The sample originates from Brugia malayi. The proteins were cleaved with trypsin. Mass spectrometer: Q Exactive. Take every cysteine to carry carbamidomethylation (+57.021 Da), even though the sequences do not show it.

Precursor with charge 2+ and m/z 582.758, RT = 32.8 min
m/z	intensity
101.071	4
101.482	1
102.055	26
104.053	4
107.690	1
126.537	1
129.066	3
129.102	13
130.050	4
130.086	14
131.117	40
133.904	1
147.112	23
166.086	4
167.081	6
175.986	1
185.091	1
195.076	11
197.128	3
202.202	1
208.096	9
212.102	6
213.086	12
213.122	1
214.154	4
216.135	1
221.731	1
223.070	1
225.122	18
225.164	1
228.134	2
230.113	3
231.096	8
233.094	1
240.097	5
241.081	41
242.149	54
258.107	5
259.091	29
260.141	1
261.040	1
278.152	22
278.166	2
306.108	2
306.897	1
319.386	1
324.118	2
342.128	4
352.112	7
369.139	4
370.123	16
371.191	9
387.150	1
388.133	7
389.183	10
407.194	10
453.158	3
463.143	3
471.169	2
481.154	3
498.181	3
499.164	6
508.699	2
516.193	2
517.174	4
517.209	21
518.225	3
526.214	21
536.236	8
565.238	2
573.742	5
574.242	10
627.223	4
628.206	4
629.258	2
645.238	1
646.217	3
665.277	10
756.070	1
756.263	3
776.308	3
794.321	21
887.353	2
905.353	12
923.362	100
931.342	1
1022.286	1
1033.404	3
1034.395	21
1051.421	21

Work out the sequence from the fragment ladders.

Precursor: m/z 582.758; charge: 2+; neutral mass: 1163.501 Da.

For the y series, read from the C-terminus and start from water plus a proton (19.018):
y1 147.112: +128.094 = K
y2 278.152: +131.040 = M
y3 407.194: +129.042 = E
y4 536.236: +129.042 = E
y5 665.277: +129.041 = E
y6 794.321: +129.044 = E
y7 923.362: +129.041 = E
y8 1051.421: +128.059 = Q
Whole peptide (MH+) minus the last y ion: 113.09 = L/I

b-ion ladder, read starting at the N-terminus, from a single proton (1.007):
b2 242.149: +241.142 = maybe L/I + Q; order not shown
b3 371.191: +129.042 = E
b? 887.353: +516.162 = unidentified residues
Spacing between the final b ion and MH+ minus water: 259.15 = maybe K + M; order not shown

Match = IQEEEEEMK, mass (calc.) = 1163.502 Da. The masses do not tell L from I, so that choice is not read from the ladders.

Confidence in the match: secure, 99%
Peak assignments: 147.11 [y1 +K]; 278.15 [y2 +M]; 407.19 [y3 +E]; 536.24 [y4 +E]; 665.28 [y5 +E]; 794.32 [y6 +E]; 923.36 [y7 +E]; 1051.42 [y8 +Q]; 526.21 [y8++]; 242.15 [b2 +IQ]; 371.19 [b3 +E]; 887.35 [b7]; 129.10 [y1-H2O]; 130.09 [y1-NH3]; 260.14 [y2-H2O]; 389.18 [y3-H2O]; 518.23 [y4-H2O]; 776.31 [y6-H2O]; 905.35 [y7-H2O]; 1033.40 [y8-H2O]; 1034.40 [y8-NH3]; 517.21 [y8-H2O++]; 225.12 [b2-NH3]; 214.15 [a2]; 574.24 [prec-NH3++]; 230.11 [internal QE-CO]; 231.10 [internal EE-CO]; 240.10 [internal QE-H2O]; 241.08 [internal EE-H2O]; 258.11 [internal QE]; 259.09 [internal EE]; 369.14 [internal QEE-H2O]; 370.12 [internal EEE-H2O]; 387.15 [internal QEE]; 388.13 [internal EEE]; 516.19 [internal QEEE]; 517.17 [internal EEEE]; 101.07 [Q immonium]; 102.06 [E immonium]; 104.05 [M immonium]